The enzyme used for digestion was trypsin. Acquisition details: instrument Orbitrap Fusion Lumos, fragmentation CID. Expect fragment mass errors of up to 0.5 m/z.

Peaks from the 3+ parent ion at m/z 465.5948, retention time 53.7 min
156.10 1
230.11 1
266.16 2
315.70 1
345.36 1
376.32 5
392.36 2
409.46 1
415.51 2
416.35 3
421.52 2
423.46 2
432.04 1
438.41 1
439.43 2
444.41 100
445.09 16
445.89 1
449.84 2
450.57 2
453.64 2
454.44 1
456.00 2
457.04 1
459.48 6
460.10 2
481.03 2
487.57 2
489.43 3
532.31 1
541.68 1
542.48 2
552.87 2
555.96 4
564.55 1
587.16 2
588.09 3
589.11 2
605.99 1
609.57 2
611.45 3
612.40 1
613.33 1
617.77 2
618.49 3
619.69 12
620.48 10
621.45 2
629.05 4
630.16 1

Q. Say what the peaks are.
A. 376.32: y1 | 489.43: y2 | 618.49: y3 | 445.09: b5-H2O^2+

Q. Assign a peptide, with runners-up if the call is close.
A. (tmt)-DREM(ox)EIK(tmt)
Reliability: 95%

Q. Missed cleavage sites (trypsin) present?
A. Missed sites: 1, after R2.